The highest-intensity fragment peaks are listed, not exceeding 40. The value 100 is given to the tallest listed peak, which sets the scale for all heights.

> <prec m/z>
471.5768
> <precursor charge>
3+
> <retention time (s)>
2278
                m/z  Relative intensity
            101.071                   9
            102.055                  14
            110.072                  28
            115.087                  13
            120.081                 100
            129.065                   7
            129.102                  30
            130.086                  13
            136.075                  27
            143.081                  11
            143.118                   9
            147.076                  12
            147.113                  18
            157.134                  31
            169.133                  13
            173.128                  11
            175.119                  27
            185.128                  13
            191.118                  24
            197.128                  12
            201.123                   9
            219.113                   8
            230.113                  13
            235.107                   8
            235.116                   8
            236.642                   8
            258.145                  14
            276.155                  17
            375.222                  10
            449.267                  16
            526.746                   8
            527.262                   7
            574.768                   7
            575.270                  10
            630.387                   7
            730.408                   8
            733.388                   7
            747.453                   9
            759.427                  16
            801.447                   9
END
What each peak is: 147.11 [y1 +K] | 276.16 [y2 +E] | 375.22 [y3 +V] | 236.64 [y4^2 +P] | 733.39 [y7 +GGF] | 129.10 [y1-H2O] | 130.09 [y1-NH3] | 258.15 [y2-H2O] | 147.08 [a2] | 102.06 [Imm-E] | 110.07 [Imm-H] | 120.08 [Imm-F]
Matches:
1. SSPHASLGGFPVEK, probability 0.90
Mods: none; Formula: C63H97N17O20; Mass error: -0.7 ppm; Cleavages seen: 5 of 13; From protein: Homeobox protein Hox-D13 (HOXD13, P35453); Protein positions: 153-166; Precursor neutral mass: 1411.709 Da; Order taken from the database: S1-L7, G8-F10

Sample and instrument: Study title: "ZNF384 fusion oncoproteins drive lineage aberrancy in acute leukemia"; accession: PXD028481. The sample originates from Homo sapiens. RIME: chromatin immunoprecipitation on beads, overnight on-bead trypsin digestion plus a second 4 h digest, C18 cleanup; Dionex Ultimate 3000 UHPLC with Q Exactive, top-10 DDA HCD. Proteins were cut into peptides with trypsin. Peptides were fragmented with HCD and the spectra were recorded on Q Exactive.